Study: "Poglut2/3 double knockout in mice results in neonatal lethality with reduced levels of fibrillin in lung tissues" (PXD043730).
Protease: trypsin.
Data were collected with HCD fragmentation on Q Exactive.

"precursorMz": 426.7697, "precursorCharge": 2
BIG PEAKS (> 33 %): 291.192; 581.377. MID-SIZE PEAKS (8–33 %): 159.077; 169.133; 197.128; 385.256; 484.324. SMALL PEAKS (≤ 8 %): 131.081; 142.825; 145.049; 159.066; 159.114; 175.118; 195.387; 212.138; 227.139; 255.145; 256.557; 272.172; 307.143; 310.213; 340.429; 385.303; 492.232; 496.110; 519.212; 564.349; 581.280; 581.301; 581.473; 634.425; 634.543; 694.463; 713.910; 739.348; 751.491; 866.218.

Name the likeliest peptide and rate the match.
* TGLPVLPR: secure, 99%

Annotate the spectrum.
291.192 (y5++) | 385.256 (y3) | 484.324 (y4) | 169.133 (internal-PV-CO) | 159.077 (b2) | 197.128 (internal-PV) | 272.172 (y2) | 255.145 (y2-NH3) | 131.081 (a2) | 175.118 (y1) | 694.463 (y6) | 310.213 (internal-LPV) | 564.349 (y5-NH3)

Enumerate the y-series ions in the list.
y1, y2, y3, y4, y5 and y6.

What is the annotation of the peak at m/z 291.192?
m/z 291.192 is assigned as y5++, that is, the last 5 residues (PVLPR), charge 2+.